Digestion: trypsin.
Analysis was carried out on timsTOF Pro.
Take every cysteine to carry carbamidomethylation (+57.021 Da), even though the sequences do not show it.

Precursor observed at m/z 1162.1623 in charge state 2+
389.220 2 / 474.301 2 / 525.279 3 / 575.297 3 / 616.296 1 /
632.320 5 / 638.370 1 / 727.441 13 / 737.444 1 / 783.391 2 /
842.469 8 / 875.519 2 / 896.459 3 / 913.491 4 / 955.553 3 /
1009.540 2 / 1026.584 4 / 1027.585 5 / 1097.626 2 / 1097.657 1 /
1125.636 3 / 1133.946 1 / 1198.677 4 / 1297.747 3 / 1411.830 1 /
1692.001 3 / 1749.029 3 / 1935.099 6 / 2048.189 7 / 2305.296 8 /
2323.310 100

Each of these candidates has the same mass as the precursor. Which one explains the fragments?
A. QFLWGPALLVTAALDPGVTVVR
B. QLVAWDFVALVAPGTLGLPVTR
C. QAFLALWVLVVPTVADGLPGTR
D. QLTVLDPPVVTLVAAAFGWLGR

A, namely QFLWGPALLVTAALDPGVTVVR.

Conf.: 99%
Assignments:
389.22,b3
474.30,y4
575.30,b4
632.32,b5
727.44,y7
783.39,b7-17
842.47,y8
896.46,b8-17
913.49,b8
955.55,y9
1009.54,b9-17
1026.58,b9
1027.59,b9 iso1
1097.63,y11
1125.64,b10
1198.68,y12
1297.75,b12
1692.00,y17
1749.03,y18
1935.10,y19
2048.19,y20
2323.31,precursor